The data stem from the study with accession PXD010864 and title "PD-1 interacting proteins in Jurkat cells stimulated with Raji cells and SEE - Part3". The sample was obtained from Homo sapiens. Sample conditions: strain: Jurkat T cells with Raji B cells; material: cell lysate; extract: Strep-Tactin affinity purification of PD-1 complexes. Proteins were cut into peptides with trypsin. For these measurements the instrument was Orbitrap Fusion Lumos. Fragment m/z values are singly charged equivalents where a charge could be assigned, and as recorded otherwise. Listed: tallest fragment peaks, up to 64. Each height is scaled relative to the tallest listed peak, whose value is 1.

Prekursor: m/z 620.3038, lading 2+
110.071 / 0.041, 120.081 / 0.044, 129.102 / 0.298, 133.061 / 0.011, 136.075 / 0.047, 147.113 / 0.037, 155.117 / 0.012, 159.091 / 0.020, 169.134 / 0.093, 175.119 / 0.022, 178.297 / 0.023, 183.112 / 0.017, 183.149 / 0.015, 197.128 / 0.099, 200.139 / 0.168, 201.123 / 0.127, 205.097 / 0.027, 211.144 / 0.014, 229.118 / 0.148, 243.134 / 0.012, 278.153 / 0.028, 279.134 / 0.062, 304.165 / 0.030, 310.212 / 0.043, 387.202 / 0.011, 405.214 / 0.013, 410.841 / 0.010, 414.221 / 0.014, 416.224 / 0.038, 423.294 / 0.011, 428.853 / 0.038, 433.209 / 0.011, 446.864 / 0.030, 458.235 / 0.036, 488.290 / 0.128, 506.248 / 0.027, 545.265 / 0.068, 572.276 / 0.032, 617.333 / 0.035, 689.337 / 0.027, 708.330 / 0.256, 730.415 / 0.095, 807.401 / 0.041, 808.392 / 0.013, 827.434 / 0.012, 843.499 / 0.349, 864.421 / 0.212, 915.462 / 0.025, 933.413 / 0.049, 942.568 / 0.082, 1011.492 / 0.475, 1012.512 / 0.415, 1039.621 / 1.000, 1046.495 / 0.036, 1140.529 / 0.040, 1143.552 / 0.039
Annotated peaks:
y1 175.12
y4 416.22
y5 545.27
y6 708.33
y7 807.40
y8 864.42
y9 1011.49
y9++ 506.25
y10 1140.53
b2 229.12
b4 433.21
a2 201.12
a4 405.21
int FGV 304.17
imm(F) 120.08
imm(Y) 136.08
ID: VEFGVYESGPR (99%)
Formula: C56H82N14O18
Monoisotopic mass: 1238.5932 Da
Precursor error: -0.1 ppm
Share of listed intensity explained: 31%
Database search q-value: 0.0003
Protein's organism: Homo sapiens
Observed mass: 1238.593 Da